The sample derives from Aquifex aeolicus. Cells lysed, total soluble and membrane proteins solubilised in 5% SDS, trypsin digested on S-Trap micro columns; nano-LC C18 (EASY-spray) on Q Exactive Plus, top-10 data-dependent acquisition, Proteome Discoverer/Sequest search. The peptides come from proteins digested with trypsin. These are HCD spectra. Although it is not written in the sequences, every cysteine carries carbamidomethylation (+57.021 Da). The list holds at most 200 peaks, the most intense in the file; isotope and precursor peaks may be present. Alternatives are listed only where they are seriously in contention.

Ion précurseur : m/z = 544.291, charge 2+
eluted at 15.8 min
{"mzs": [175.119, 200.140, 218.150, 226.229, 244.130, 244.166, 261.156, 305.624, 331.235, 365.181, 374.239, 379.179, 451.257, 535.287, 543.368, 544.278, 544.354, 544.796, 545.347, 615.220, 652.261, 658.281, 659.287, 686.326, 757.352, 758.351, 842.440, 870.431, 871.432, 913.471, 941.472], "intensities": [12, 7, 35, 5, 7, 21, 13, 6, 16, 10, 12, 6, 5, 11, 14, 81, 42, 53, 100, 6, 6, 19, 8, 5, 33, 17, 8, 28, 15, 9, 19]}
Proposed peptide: EREENVLAK (confidence 99%)
PTMs: none
Formula: C45H78N14O17
Theoretical neutral mass: 1086.5669 Da
Bonds covered: 4 of 8
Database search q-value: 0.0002
From protein: Ribonuclease Y (rny, O67622)
Taxon: Aquifex aeolicus
Order not fixed by the main ion series: E1-N5
Fragment ions:
mz,ion
200.140,y2-H2O
218.150,y2
331.235,y3
379.179,b6 2+
535.287,precursor-H2O 2+
658.281,b5
659.287,b5 M+1
757.352,b6
758.351,b6 M+1
842.440,a7
870.431,b7
871.432,b7 M+1
913.471,a8
941.472,b8